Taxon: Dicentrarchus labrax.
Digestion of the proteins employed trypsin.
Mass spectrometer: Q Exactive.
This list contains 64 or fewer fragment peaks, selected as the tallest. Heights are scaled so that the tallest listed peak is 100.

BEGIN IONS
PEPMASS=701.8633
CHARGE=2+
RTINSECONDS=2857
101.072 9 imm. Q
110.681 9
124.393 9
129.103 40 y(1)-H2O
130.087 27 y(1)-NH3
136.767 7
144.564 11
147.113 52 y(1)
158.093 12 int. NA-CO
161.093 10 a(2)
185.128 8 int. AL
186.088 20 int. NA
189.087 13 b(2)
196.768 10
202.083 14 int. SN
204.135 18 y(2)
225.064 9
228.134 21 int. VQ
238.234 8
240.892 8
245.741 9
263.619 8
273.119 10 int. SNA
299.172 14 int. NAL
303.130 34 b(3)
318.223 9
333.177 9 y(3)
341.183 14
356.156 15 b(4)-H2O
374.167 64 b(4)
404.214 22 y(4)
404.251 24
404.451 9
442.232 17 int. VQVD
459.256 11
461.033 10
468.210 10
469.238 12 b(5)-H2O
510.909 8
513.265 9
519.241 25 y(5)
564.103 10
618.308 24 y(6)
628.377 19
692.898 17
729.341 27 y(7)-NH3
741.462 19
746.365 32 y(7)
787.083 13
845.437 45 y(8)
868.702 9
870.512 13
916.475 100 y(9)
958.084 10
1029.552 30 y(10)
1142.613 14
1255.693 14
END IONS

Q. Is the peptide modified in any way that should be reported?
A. No, there is none to report.

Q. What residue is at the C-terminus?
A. The residue is lysine (K).

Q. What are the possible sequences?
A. TSNALAVQVDAEGK
Estimated probability: 0.99